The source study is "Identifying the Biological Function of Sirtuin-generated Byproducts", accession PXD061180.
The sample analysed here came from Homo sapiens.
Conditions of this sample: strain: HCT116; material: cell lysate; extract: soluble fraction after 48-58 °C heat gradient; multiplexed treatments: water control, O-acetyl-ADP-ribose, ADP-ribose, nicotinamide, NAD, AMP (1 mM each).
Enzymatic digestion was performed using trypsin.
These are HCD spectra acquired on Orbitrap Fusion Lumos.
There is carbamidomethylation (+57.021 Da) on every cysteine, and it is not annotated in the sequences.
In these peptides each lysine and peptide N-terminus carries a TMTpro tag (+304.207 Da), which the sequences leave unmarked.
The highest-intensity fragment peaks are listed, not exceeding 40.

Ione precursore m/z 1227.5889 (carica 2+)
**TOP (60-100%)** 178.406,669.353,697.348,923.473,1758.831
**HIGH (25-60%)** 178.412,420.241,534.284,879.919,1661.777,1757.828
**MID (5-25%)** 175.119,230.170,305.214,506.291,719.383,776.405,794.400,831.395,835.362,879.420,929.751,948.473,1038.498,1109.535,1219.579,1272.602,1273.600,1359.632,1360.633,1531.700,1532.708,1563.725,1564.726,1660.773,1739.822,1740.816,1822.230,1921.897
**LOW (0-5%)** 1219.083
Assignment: DNYPPGFSYADFGPQFTAR [confident]
Modified residues: only the fixed ones
Chemical formula: C108[13C]7H157N25[15N]2O33
Monoisotopic mass: 2453.1613 Da
Intensity explained: 68%
Backbone bonds with an ion: 14 of 18
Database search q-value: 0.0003
Protein's organism: Homo sapiens
Observed mass: 2453.163 Da
Fragment annotation: 175.119 y1, 305.214 cleaved tag, 420.241 b1, 506.291 a2, 534.284 b2, 669.353 a3, 697.348 b3, 719.383 y6, 776.405 y7, 794.400 b4, 879.420 y16++, 923.473 y8, 948.473 b6, 1038.498 y9, 1109.535 y10, 1219.083 prec-NH3++, 1219.579 prec-NH3++ M+1, 1272.602 y11, 1273.600 y11 M+1, 1359.632 y12, 1360.633 y12 M+1, 1531.700 b11, 1532.708 b11 M+1, 1563.725 y14, 1564.726 y14 M+1, 1660.773 y15, 1661.777 y15 M+1, 1739.822 y16-H2O, 1740.816 y16-NH3, 1757.828 y16